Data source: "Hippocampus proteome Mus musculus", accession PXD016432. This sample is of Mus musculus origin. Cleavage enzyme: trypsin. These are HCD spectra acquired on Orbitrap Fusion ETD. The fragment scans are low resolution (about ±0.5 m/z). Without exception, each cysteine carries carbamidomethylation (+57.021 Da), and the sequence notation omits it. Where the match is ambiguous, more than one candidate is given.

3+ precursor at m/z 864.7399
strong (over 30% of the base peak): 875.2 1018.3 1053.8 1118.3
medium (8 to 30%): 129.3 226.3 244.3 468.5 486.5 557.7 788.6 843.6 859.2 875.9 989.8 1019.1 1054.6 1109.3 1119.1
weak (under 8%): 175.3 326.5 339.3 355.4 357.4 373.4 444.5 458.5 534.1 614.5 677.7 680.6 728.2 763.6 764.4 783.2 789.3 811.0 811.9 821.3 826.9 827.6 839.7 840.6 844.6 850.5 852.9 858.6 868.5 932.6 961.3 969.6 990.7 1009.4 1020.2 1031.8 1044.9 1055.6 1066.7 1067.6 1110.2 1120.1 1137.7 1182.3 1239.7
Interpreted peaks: y8 at 868.5; y10 at 1066.7; y15(2+) at 811.0; y16(2+) at 839.7; y17(2+) at 875.2; y19(2+) at 961.3; y20(2+) at 989.8; y21(2+) at 1018.3; y22(2+) at 1053.8; y23(2+) at 1118.3; y24(2+) at 1182.3; y24(3+) at 788.6; y25(3+) at 826.9; b4(2+) at 244.3; y23-H2O(2+) or y23-NH3(2+) at 1109.3; y10 iso1 at 1067.6
Proposed sequence: (carb)-ADKEAGGGDAGPRETAPTSTYSSPAR
Certainty: toss-up, 55%
Close rivals: ADK(carb)EAGGGDAGPRETAPTSTYSSPAR (long shot, 5%)
Positional isomers that this scan does not fully resolve.
Neutral mass: 2591.198 Da